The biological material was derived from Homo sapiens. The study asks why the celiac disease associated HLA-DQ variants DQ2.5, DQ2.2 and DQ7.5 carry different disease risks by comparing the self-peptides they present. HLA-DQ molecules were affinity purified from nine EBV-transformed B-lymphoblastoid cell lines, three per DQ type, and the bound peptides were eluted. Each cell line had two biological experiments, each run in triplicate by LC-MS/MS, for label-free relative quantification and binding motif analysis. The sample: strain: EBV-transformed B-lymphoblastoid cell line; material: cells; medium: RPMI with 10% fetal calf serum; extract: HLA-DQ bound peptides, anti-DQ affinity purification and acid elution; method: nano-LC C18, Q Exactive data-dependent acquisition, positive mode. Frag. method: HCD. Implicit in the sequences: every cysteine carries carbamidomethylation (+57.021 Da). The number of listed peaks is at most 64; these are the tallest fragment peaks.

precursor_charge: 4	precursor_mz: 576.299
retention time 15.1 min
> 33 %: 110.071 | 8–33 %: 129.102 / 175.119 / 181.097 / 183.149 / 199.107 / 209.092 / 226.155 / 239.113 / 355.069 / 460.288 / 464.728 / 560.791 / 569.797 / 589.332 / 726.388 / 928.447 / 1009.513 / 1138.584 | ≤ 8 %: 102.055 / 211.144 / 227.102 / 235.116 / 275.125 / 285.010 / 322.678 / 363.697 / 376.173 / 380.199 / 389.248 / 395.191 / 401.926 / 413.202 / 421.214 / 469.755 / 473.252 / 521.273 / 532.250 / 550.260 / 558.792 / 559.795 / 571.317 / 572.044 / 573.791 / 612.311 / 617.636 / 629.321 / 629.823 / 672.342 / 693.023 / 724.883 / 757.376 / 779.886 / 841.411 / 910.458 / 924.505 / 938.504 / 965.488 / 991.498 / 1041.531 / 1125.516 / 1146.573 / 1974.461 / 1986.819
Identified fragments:
175.119,y1 +R
389.248,y3 +TL
460.288,y4 +A
589.332,y5 +E
726.388,y6 +H
363.697,y6^2
841.411,y7 +D
421.214,y7^2
928.447,y8 +S
464.728,y8^2
1041.531,y9 +L
521.273,y9^2
1138.584,y10 +P
569.797,y10^2
380.199,y10^3
757.376,y13^2 +THH
617.636,y16^3 +THV
227.102,b2 +EP
571.317,y5-H2O
560.791,y10-H2O^2
629.321,y11-H2O^2
209.092,b2-H2O
1009.513,b9-H2O
1146.573,b10-H2O
573.791,b10-H2O^2
779.886,b14-H2O^2
102.055,a1
199.107,a2
572.044,p-NH3^4
183.149,internal-PL-CO
211.144,internal-PL
226.155,internal-PK
235.116,internal-HP
239.113,internal-TH
275.125,internal-HH
376.173,internal-THH
413.202,internal-PLSD
550.260,internal-PLSDH
110.071,imm. H
629.823,y11-H2O^2+i
Top candidate: EPPKTHVTHHPLSDHEATLR
Confidence in the match: 0.50
Competing matches: EPPKTHVTHHPISDHEATLR 0.50
Precursor neutral mass: 2301.167 Da